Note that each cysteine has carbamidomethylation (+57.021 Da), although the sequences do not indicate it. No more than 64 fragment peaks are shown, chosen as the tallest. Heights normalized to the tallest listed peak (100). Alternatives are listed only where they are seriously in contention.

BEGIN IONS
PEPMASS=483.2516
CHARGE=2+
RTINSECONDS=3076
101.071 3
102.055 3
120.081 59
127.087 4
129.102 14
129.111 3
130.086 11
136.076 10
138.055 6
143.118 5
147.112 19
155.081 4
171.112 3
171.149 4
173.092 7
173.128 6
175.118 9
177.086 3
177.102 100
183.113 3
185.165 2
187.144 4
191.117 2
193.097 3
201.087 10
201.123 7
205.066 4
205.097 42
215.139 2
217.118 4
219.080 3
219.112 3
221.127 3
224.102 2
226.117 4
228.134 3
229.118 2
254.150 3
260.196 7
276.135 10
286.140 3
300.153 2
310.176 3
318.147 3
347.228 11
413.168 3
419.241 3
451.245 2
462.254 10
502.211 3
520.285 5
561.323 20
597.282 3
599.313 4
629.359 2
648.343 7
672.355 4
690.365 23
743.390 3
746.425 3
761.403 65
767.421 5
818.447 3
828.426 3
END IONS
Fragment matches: 147.112 is y(1), 260.196 is y(2), 347.228 is y(3), 462.254 is y(4), 561.323 is y(5), 690.365 is y(6), 761.403 is y(7), 205.097 is b(2), 276.135 is b(3), 129.102 is y(1)-H2O, 130.086 is y(1)-NH3, 672.355 is y(6)-H2O, 743.390 is y(7)-H2O, 177.102 is a(2), 173.092 is AE-CO internal, 173.128 is SI-CO internal, 183.113 is SI-H2O internal, 191.117 is FA-CO internal, 201.087 is AE internal, 201.123 is SI internal, 219.112 is FA internal, 229.118 is EV internal, 300.153 is AEV internal, 102.055 is E immonium, 120.081 is F immonium
Likeliest peptide: GFAEVDSIK
Reliability: 99%
PTMs: none; Molecular formula: C43H68N10O15; Theoretical neutral mass: 964.4866 Da; Precursor error: +2.2 ppm; Bond coverage: 7 of 8; Measured neutral mass: 964.489 Da; Order taken from the database: G1-F2

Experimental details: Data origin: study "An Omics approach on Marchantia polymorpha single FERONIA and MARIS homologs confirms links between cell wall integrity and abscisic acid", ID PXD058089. This one is from Marchantia polymorpha. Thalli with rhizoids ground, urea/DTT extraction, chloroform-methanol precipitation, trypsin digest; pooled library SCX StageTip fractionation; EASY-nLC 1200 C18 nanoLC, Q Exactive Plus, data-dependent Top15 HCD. The sample: run type: fraction series; material: thallus with rhizoids; pooled conditions: Tak-1, Tak-2, Mpfer-1, Mpmri-1; extract: strong cation exchange fractionation; fraction: SCX fraction 5. Cleaved with trypsin. MS instrument: Q Exactive Plus | fragmentation: HCD.